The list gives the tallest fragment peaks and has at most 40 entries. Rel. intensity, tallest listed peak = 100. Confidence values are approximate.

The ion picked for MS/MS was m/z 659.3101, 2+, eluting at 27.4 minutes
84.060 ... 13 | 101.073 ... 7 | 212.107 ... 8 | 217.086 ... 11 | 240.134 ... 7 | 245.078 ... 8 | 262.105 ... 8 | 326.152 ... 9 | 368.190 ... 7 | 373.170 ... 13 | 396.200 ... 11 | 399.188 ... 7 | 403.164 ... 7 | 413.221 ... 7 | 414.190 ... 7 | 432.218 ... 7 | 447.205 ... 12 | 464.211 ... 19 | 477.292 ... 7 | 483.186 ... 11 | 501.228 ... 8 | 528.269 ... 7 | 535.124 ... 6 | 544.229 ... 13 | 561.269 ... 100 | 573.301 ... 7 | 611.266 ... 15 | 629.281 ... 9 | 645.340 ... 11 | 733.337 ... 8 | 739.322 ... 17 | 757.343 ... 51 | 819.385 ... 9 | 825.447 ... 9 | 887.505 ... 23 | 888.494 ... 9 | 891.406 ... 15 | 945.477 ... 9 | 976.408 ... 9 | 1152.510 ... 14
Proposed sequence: DEQKQQPPNSF 0.99
Calculated monoisotopic mass: 1316.5997 Da; Error: +4.5 ppm; Matched intensity: 53%; Bonds covered: 7 of 10; Taxon: Homo sapiens
Labelled peaks: 217.086 [a2] | 245.078 [b2] | 464.211 [y4] | 501.228 [b4] | 528.269 [y9-18(2+)] | 544.229 [y5-17] | 561.269 [y5] | 611.266 [b5-18] | 629.281 [b5] | 739.322 [b6-18] | 757.343 [b6] | 945.477 [y8] | 1152.510 [b10]

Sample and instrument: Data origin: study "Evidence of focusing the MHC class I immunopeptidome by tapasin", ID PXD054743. In terms of species, the sample is from Homo sapiens. Recorded for this sample: strain: LCL 721.220; material: B-lymphoblast cell line; genotype: HLA-B*44:05 with tapasin; extract: MHC class I immunoaffinity purified peptides, acid eluted; fraction: 6. Take into account that no protease digestion was applied to these peptides. Instrument for these spectra: TripleTOF 5600.